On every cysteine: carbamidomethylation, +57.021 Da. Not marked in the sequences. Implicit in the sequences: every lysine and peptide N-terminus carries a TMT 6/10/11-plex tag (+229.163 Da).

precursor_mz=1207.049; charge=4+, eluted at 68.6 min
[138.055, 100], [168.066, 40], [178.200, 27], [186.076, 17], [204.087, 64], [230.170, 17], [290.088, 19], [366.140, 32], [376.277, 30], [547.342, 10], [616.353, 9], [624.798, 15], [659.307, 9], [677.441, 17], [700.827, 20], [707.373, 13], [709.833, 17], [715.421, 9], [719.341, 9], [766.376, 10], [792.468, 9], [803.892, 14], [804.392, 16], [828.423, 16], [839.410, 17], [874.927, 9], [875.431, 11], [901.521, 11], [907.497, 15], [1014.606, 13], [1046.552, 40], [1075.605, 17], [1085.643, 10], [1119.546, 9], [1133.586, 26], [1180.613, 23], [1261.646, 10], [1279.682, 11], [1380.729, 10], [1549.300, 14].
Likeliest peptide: no confident match
Precursor neutral mass: 4824.167 Da

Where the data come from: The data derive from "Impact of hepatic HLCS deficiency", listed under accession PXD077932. The sample was prepared from Mus musculus. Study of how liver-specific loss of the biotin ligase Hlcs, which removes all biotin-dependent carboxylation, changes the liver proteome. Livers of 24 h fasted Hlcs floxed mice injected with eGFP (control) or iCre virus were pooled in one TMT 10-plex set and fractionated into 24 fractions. The digesting enzyme was trypsin. The peptide ions were fragmented by HCD; the mass spectrometer was Orbitrap Fusion Lumos.